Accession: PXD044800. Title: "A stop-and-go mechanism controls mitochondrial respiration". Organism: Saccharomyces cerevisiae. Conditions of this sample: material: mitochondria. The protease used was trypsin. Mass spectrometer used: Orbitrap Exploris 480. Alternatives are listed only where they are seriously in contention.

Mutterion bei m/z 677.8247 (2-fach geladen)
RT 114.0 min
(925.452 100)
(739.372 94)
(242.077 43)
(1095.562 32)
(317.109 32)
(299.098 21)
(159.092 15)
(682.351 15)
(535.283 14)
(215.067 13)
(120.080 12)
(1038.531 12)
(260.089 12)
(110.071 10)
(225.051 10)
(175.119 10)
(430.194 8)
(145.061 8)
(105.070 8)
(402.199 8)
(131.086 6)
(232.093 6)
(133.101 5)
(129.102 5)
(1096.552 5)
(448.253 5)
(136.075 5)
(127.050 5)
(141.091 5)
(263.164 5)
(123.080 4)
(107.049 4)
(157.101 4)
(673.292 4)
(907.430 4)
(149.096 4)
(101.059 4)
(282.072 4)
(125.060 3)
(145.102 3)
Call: (cam)-DSGLWGFSTATR (60%); alternatively D(cam)SGLWGFSTATR (15%); alternatively another sequence or form (25%)
Localization is not certain.
Neutral mass: 1353.635 Da
Fragment matches, assuming the first: immonium F 120.080, a1 145.061, immonium W 159.092, y1 175.119, a2 232.093, b2-H2O 242.077, b2 260.089, b3-H2O 299.098, b3 317.109, a4 402.199, b4 430.194, y4 448.253, y5 535.283, b6 673.292, y6 682.351, y7 739.372, y8 925.452, y9 1038.531, y10 1095.562